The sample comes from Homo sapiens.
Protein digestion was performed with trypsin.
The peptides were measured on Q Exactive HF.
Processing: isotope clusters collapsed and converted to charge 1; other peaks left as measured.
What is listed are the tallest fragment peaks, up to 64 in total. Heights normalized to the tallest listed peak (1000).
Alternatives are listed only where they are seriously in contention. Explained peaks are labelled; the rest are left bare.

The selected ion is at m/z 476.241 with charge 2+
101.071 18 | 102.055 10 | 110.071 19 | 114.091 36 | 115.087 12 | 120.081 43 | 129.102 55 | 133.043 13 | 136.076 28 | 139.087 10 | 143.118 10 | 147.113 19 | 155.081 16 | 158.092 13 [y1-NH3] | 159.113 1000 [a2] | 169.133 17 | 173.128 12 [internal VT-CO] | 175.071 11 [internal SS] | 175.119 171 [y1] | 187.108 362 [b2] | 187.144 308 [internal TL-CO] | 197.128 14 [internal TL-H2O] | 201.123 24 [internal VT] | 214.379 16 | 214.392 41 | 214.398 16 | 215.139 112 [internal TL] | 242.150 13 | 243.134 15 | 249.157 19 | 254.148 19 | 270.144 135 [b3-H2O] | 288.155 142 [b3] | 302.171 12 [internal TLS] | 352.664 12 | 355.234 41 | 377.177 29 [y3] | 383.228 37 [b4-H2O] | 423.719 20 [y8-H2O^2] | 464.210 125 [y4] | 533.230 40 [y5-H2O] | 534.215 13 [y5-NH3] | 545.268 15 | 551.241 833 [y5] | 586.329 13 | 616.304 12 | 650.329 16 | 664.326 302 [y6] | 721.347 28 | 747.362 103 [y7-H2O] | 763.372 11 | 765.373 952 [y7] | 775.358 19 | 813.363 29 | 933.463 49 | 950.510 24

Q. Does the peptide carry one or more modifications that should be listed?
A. None to report.

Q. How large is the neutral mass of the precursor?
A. 950.467 Da. Working: subtract the proton mass 1.00728 from the m/z, then multiply by 2.

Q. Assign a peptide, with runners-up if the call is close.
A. {"SVTLSSSDR": 0.99}